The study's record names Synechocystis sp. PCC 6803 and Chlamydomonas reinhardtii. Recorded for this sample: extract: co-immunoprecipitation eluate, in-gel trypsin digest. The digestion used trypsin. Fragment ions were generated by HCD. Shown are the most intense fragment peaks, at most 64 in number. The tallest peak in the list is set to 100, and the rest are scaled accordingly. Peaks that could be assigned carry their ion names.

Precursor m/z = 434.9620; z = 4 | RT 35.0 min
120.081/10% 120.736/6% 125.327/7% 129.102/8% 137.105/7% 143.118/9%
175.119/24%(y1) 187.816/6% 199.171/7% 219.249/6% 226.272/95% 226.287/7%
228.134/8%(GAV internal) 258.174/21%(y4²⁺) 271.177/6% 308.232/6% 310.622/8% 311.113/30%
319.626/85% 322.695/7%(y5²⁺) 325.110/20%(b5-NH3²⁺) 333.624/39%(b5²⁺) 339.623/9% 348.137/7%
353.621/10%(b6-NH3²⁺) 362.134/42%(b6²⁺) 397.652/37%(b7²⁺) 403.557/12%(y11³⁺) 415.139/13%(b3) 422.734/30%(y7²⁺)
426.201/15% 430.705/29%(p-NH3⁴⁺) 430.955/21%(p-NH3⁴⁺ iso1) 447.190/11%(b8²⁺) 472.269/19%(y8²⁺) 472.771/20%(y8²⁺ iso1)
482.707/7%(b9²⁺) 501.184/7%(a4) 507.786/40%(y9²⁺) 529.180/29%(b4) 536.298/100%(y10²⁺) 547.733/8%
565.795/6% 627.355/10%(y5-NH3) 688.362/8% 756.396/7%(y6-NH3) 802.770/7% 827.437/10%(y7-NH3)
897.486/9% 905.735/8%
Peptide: C(pyrocam)RDNHGAVAEEALRR [70%]
Precursor neutral mass: 1735.819 Da